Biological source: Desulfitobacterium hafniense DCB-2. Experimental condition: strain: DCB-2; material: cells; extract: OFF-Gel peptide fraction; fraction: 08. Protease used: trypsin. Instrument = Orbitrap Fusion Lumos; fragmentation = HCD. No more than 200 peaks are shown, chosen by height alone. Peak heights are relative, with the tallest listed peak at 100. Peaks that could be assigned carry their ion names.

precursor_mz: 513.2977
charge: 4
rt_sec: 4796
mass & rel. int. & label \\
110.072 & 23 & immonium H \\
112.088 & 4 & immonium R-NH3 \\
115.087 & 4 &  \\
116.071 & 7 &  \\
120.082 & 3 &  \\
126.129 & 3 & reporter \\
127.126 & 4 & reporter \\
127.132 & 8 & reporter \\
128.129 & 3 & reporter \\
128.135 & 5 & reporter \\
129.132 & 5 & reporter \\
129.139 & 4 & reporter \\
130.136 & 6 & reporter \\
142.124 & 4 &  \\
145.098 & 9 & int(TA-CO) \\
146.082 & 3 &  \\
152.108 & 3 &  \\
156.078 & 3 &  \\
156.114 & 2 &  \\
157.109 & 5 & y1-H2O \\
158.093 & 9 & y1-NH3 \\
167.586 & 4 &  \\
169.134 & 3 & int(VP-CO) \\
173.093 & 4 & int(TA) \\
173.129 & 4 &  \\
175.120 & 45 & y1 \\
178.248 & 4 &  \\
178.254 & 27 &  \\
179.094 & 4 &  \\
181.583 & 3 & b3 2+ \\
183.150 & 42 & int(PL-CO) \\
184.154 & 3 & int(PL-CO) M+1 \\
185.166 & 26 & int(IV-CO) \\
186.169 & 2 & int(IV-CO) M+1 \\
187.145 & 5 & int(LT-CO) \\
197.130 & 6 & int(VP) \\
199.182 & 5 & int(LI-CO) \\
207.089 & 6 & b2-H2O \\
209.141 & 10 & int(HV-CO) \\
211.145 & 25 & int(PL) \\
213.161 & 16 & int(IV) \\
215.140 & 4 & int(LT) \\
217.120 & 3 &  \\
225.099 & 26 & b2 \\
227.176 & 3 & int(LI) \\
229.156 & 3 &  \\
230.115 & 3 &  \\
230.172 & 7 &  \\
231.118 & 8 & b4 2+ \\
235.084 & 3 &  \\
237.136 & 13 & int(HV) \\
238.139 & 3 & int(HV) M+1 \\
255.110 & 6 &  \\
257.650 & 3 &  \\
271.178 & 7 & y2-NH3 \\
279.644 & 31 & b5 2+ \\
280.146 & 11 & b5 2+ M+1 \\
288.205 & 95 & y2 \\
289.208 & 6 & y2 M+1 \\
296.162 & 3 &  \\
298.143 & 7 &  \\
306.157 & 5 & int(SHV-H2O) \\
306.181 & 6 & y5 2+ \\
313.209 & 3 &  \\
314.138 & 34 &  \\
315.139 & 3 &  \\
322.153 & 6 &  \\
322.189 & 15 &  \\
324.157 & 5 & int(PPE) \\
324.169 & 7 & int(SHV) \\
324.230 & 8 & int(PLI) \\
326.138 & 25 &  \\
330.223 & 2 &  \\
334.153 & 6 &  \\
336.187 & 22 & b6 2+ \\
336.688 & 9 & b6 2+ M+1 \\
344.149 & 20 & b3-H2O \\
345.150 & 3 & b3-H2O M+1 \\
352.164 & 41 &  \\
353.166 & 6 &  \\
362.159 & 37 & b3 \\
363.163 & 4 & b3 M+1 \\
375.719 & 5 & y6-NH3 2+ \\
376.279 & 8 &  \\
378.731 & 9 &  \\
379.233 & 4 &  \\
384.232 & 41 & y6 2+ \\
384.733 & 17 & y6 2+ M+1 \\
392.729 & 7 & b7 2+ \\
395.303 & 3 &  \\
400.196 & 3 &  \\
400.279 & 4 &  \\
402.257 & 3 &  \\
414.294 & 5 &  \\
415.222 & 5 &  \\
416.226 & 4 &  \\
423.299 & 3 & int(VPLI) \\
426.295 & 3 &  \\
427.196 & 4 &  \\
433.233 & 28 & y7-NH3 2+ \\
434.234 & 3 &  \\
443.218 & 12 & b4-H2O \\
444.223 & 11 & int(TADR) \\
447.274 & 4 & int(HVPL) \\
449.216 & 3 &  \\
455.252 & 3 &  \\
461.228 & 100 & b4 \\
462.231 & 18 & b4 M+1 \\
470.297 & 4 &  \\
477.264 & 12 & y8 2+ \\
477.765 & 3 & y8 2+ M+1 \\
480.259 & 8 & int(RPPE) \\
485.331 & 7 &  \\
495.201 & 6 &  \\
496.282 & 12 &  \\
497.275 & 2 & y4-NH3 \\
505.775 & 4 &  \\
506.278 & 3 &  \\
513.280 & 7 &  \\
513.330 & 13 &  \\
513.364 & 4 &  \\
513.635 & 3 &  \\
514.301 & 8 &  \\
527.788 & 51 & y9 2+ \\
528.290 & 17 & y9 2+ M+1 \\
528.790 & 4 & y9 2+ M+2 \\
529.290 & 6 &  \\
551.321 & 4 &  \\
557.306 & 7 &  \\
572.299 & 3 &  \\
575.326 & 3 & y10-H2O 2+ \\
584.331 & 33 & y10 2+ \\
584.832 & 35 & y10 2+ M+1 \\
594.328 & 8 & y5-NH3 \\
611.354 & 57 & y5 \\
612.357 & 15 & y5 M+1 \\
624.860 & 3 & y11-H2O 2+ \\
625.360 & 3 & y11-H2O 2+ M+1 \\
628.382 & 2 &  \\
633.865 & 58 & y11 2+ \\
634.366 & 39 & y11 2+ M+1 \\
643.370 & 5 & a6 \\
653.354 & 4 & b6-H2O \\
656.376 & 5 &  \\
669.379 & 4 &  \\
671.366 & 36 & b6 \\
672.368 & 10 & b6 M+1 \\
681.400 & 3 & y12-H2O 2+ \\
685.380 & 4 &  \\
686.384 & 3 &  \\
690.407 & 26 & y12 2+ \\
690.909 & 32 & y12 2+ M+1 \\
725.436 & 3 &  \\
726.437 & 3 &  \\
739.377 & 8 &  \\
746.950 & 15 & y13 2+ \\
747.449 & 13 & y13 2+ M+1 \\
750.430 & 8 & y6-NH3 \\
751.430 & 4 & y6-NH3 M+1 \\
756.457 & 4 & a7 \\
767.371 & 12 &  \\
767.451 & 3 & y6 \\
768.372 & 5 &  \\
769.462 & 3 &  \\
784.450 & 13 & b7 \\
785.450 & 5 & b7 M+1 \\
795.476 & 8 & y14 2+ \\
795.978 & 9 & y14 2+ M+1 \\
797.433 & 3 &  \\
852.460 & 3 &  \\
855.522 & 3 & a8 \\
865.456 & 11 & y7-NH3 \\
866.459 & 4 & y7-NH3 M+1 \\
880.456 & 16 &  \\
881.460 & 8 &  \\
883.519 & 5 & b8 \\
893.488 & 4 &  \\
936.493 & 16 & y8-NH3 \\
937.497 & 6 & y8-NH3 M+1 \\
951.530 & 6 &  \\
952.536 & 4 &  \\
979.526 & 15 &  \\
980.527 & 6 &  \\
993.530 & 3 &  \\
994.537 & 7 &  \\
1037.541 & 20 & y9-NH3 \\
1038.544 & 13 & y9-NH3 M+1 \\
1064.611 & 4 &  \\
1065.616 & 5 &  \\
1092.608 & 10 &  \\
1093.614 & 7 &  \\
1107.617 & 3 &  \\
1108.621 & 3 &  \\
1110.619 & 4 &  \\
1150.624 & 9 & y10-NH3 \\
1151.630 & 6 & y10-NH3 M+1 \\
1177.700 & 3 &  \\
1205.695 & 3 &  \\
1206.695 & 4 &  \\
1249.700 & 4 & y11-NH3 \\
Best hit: HSHVPLIVLTADRPPELR (99%)
Modifications: none
Chemical formula: C92H152N28O25
Calculated monoisotopic mass: 2049.1483 Da
Error: +6.5 ppm
Intensity explained: 72%
Backbone bonds with an ion: 13 of 17
Protein's organism: Desulfitobacterium hafniense